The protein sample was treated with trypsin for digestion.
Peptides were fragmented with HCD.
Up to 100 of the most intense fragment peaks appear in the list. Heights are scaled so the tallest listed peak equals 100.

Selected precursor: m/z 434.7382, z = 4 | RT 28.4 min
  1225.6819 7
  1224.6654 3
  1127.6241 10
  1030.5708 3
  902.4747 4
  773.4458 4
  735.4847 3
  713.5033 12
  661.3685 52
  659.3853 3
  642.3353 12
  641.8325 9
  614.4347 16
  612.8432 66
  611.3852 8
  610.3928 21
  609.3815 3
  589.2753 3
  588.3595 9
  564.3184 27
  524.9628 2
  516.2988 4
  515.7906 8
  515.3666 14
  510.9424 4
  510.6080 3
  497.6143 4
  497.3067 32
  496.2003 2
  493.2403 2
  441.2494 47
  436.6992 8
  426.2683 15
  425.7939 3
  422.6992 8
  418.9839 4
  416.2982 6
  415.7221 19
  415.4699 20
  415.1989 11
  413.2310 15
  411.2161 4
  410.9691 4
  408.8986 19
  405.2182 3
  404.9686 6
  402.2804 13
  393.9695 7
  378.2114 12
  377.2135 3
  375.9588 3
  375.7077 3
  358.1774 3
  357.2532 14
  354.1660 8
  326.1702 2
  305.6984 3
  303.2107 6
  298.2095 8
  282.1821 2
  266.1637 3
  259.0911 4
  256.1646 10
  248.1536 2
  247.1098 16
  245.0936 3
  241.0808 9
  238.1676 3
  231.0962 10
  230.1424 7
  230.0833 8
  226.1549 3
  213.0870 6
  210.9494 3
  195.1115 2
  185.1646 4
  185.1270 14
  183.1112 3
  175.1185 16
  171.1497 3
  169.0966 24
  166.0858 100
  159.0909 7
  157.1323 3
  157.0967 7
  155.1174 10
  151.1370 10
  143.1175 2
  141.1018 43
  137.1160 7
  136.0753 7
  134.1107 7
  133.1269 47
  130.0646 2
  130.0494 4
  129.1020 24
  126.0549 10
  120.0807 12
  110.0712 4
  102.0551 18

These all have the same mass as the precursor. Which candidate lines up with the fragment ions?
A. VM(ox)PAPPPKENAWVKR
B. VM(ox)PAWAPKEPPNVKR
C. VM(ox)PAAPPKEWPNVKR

Option A, VM(ox)PAPPPKENAWVKR. Looking at matched b and y ions, we get 17 for A, 7 for B and 7 for C.

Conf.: 0.99
Ion assignments: 102.0551 -> imm(E), 159.0909 -> imm(W), 175.1185 -> y1, 183.1112 -> b2-CH4SO, 247.1098 -> b2, 303.2107 -> y2, 402.2804 -> y3, 408.8986 -> y10+++, 415.1989 -> b4, 441.2494 -> y11+++, 515.7906 -> y8++, 564.3184 -> y9++, 588.3595 -> y4, 612.8432 -> y10++, 661.3685 -> y11++, 773.4458 -> y6, 902.4747 -> y7, 1030.5708 -> y8, 1127.6241 -> y9, 1224.6654 -> y10